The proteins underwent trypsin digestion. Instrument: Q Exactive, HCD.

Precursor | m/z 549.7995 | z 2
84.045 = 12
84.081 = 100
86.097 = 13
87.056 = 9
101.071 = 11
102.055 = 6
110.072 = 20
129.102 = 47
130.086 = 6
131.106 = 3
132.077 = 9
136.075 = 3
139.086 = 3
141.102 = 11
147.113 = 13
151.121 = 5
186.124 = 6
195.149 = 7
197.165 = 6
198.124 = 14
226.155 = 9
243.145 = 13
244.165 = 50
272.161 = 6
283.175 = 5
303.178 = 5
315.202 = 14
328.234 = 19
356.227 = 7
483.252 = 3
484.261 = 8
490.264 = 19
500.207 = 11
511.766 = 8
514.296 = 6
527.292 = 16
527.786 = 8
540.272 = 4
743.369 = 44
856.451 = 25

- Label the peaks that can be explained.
  84.045: imm(Q-NH3); 84.081: imm(K-NH3); 86.097: imm(L/I); 87.056: imm(N); 101.071: imm(Q); 129.102: y1-H2O; 130.086: y1-NH3; 147.113: y1; 226.155: y2-H2O; 243.145: b2; 244.165: y2; 315.202: y3; 328.234: a3; 356.227: b3; 514.296: y5; 743.369: y7; 856.451: y8

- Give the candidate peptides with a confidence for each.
  KNLNDAQAPK (99%)